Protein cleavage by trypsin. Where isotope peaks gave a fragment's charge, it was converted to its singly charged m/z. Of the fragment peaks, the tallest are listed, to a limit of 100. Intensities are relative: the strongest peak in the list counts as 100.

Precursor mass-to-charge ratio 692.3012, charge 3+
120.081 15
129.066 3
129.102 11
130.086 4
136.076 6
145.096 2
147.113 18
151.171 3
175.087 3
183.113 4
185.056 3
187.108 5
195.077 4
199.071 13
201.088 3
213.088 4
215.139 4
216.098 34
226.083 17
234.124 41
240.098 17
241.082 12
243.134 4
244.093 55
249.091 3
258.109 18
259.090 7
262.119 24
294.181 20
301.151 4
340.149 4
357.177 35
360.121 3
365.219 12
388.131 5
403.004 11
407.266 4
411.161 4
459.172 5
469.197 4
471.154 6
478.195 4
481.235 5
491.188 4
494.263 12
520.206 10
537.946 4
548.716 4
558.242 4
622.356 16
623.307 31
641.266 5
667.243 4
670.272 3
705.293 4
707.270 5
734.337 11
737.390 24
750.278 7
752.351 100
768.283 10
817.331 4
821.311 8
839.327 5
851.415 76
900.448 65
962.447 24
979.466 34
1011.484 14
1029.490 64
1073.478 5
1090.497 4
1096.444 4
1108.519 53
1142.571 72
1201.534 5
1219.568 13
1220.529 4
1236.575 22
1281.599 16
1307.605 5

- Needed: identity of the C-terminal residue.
  Lysine (K).

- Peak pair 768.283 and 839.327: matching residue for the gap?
  Difference 71.044, in line with alanine (A) (residue mass 71.037).

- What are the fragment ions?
  120.081 (imm. F) | 129.102 (y1-H2O) | 130.086 (y1-NH3) | 147.113 (y1) | 183.113 (y3++) | 201.088 (internal EA) | 234.124 (a2) | 240.098 (internal QE-H2O) | 249.091 (internal M[Oxidation]T) | 258.109 (internal QE) | 262.119 (b2) | 294.181 (y2) | 301.151 (internal TAQ) | 357.177 (internal EQV) | 365.219 (y3) | 459.172 (internal EEEA) | 481.235 (y8-H2O++) | 494.263 (y4) | 520.206 (b4) | 623.307 (y5) | 667.243 (b5) | 734.337 (y6-H2O) | 750.278 (b6-H2O) | 752.351 (y6) | 768.283 (b6) | 821.311 (b7-H2O) | 839.327 (b7) | 851.415 (y7) | 962.447 (y8-NH3) | 979.466 (y8) | 1090.497 (y9-H2O) | 1108.519 (y9) | 1236.575 (y10) | 1307.605 (y11)

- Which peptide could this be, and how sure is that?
  NFEEM[Oxidation]TAQEQVEEEAFK (confidence 99%)

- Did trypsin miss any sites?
  The peptide contains none.

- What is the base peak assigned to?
  The ion observed at m/z 752.351 is y6. It represents the last 6 residues (EEEAFK), charge 1+.